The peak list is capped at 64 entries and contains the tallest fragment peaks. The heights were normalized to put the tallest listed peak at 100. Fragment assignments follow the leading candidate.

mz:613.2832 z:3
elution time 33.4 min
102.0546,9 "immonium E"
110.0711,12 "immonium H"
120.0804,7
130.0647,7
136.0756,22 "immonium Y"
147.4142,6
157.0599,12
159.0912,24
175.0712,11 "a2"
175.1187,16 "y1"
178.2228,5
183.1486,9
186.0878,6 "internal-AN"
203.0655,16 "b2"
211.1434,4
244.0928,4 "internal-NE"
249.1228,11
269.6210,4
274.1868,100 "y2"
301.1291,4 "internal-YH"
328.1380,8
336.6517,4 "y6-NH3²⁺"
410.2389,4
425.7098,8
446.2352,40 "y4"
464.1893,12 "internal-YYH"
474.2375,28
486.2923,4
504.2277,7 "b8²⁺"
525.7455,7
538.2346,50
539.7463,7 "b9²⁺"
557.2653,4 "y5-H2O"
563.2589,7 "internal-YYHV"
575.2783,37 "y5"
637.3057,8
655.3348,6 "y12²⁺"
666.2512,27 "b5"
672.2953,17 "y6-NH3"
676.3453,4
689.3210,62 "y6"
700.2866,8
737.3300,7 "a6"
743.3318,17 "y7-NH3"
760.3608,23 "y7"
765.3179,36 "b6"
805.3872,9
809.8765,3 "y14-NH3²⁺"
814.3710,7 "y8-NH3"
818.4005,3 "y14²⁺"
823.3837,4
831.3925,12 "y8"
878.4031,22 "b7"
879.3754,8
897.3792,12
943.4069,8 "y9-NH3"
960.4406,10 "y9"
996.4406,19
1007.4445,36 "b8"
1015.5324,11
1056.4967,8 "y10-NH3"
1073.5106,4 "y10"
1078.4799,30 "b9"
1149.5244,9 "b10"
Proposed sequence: SDYYHVLEAANEGDVR 99%
Chemical formula: C79H116N22O29 | Theoretical neutral mass: 1836.8279 Da | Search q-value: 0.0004 | Neutral mass: 1836.828 Da | Residues the ladder does not order: S1-D2, G13-D14

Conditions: Conditions of this sample: run type: standard; material: synthetic tryptic peptide pool. Fragmentation by HCD; spectra measured on Orbitrap Fusion ETD. No biological sample was used; the peptides were synthesised.